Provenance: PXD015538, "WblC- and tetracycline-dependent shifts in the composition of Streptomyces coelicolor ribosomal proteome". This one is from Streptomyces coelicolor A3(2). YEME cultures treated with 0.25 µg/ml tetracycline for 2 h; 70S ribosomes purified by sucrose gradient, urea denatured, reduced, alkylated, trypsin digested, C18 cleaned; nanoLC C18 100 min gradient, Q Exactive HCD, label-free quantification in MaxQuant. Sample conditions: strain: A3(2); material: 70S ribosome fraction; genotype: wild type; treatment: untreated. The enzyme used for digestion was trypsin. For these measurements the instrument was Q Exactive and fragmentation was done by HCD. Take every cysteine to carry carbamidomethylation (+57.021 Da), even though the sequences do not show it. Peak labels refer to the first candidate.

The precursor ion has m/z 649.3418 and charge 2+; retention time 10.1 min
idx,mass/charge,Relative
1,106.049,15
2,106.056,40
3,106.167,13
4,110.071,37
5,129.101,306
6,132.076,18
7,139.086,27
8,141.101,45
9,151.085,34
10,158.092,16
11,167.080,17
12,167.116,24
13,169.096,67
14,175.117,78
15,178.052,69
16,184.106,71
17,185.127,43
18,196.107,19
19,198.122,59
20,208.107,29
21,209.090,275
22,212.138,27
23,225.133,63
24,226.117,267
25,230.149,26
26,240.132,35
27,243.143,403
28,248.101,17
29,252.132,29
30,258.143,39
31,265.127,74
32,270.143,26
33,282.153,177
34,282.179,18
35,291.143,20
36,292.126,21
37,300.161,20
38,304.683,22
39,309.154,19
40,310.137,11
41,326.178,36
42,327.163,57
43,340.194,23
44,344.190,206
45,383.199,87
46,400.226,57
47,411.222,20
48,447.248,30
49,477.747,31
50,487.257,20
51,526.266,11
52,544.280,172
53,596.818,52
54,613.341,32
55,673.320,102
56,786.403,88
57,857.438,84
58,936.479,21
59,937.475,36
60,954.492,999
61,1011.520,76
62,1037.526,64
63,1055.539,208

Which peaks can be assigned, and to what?
  175.117 y1 +R
  400.226 y3 +PQ
  487.257 y4 +S
  544.280 y5 +G
  673.320 y6 +E
  786.403 y7 +L
  857.438 y8 +A
  954.492 y9 +P
  477.747 y9 2+
  1055.539 y10 +T
  243.143 b2 +NK
  344.190 b3 +T
  158.092 y1-NH3
  383.199 y3-NH3
  526.266 y5-H2O
  936.479 y9-H2O
  1037.526 y10-H2O
  225.133 b2-H2O
  226.117 b2-NH3
  326.178 b3-H2O
  327.163 b3-NH3
  141.101 internal-PA-CO
  169.096 internal-PA
  185.127 internal-AL
  212.138 internal-KT-H2O
  230.149 internal-KT
  252.132 internal-TPA-H2O
  270.143 internal-TPA
  282.179 internal-PAL
  411.222 internal-PALE

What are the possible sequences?
NKTPALEGSPQR - 99%

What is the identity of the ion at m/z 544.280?
Ion: y5. m/z: 544.280. Corresponds to the last 5 residues (GSPQR), charge 1+.

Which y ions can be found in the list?
y1, y3, y4, y5, y6, y7, y8, y9 and y10.